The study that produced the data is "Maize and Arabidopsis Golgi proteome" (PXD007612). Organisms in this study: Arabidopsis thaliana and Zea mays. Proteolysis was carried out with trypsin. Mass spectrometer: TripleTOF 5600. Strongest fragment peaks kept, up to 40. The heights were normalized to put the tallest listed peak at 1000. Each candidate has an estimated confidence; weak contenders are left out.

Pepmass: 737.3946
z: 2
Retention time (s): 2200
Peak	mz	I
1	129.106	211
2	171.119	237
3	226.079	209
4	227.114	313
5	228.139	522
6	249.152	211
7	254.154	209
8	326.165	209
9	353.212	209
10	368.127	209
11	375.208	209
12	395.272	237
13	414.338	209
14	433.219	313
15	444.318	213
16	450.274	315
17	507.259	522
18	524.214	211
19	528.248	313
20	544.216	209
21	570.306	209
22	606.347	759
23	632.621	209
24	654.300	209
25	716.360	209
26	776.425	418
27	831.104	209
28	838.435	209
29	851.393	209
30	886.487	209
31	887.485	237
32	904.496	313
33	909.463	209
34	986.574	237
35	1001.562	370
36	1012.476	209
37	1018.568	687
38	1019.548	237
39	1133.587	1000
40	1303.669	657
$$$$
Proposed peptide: VAGLDNQGIVGFQR
Posterior probability: 99%
Competing matches: none
Modifications: none
Chemical formula: C64H104N20O20
Intensity explained: 52%
Cleavages seen: 8 of 13
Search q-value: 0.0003
Protein: Syntaxin-52 (SYP52_0, A0A3L6FSI5)
Residues: 122-135
Order not fixed by the main ion series: V1-A2, G8-I9, G11-R14
Fragment matches:
1133.587 y(10)
606.347 y(5)
1018.568 y(9)
1303.669 y(12)
228.139 b(3)
507.259 y(4)
776.425 y(7)
1001.562 y(9)-NH3
433.219 y(3)-NH3
904.496 y(8)
171.119 b(2)
887.485 y(8)-NH3
570.306 b(6)
851.393 b(9)-NH3